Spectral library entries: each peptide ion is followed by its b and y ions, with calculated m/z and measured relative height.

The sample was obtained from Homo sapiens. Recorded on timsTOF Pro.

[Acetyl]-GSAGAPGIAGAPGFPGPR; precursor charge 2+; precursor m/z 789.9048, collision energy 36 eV
258.108|66 (b3)
329.193|54 (y3)
483.220|45 (b6)
653.325|61 (b8)
781.384|100 (b10)
798.426|36 (y8)
1250.616|60 (b15)

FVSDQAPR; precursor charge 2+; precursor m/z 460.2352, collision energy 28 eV
247.144|8 (b2)
343.209|18 (y3)
471.267|25 (y4)
577.262|10 (b5)
586.294|19 (y5)
673.326|100 (y6)
772.395|13 (y7)

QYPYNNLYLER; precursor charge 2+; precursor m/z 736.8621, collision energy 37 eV
292.129|27 (b2)
389.182|12 (b3)
417.246|20 (y3)
580.309|47 (y4)
693.393|12 (y5)
780.331|16 (b6)
807.436|47 (y6)
893.415|16 (b7)
921.479|43 (y7)
1084.542|59 (y8)
1181.595|100 (y9)
1344.658|11 (y10)

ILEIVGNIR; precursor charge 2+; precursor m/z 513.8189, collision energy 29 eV
227.175|30 (b2)
356.218|29 (b3)
459.267|23 (y4)
469.302|16 (b4)
558.336|25 (y5)
671.420|44 (y6)
800.462|100 (y7)
913.547|19 (y8)

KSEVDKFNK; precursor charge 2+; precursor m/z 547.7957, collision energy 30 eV
408.224|49 (y3)
536.319|63 (y4)
559.272|77 (b5)
651.346|58 (y5)
687.367|83 (b6)
750.414|100 (y6)
966.489|54 (y8)

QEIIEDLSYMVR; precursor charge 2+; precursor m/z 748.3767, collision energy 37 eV
371.193|72 (b3)
405.228|70 (y3)
655.323|41 (y5)
768.407|36 (y6)
883.434|66 (y7)
1012.477|100 (y8)
1125.561|69 (y9)
1222.566|37 (b10)
1238.645|46 (y10)